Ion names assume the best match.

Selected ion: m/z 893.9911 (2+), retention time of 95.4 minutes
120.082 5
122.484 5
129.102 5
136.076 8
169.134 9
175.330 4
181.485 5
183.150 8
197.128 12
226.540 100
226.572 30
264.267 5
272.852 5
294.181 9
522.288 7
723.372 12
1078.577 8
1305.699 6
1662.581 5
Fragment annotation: 120.08 (immonium F); 129.10 (y1-H2O); 169.13 (a2); 197.13 (b2); 294.18 (y2); 522.29 (y4); 1305.70 (y10)
Interpretation: VPLTAQNWIIEVEFK - 90%
Monoisotopic mass: 1785.9665 Da; Intensity explained: 22%; From protein: L-type lectin-like domain-containing protein (FOMPIDRAFT_1023801, S8E5T3); Measured neutral mass: 1785.968 Da; Residues the ladder does not order: V1-P2, L3-A5, Q6-E11, V12-E13, F14-K15

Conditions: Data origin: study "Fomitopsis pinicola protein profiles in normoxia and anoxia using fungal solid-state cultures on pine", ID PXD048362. Sampled organism(s): Fomitopsis pinicola. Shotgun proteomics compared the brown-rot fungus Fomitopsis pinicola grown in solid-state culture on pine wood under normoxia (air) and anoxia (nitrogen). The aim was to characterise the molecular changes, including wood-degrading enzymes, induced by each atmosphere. Proteins run briefly into SDS-PAGE, excised as a single band, trypsin digested; peptides analysed by LC-MS/MS on an Orbitrap (Q-Exactive HF / Exploris 480). The protease here was trypsin. The instrument used was Orbitrap Exploris 480.